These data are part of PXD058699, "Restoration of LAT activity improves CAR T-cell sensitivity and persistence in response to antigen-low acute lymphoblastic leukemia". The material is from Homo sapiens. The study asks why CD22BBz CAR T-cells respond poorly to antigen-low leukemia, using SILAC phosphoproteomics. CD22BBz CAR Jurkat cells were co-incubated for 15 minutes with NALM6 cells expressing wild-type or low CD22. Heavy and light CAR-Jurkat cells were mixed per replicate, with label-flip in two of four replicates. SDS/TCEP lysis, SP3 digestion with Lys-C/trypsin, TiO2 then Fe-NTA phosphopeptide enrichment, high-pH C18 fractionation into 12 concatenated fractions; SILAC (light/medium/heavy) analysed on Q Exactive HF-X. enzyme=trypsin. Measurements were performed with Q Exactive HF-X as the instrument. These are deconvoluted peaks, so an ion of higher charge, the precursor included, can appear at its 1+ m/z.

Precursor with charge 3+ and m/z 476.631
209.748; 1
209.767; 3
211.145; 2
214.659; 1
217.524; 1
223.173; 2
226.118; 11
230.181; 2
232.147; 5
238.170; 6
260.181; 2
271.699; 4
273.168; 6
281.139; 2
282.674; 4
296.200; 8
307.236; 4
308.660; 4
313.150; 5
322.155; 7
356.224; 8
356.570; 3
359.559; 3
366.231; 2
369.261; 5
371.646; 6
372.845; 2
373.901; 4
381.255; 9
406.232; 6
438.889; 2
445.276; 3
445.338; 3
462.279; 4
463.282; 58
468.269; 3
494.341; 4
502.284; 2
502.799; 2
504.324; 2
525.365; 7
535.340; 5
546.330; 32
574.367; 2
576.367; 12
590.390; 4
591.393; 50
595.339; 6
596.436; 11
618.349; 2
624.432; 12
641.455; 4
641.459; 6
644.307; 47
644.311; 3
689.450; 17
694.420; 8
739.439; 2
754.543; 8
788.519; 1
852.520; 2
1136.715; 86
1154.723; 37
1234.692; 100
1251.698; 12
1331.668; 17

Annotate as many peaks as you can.
b4-H3PO4^2 223.173, y4^2 232.147, y2 238.170, b5-H3PO4^2 271.699, y3 366.231, y4-H2O 445.276, b4-H3PO4 445.338, y4 463.282, y5 576.367, b11-H3PO4^2 590.390, b6-H3PO4 641.459, y6 689.450, b6 739.439, b7-H3PO4 754.543, y7 788.519, b7 852.520

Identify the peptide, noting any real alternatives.
K[Label:2H(4)]K[Label:2H(4)]PT[Phospho]PVLLPQSK[Label:2H(4)]
Estimated confidence: 99%

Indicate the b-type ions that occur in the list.
b6 and b7.

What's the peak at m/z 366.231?
The ion y3 gives the peak at m/z 366.231; it corresponds to the last 3 residues (QSK), charge 1+.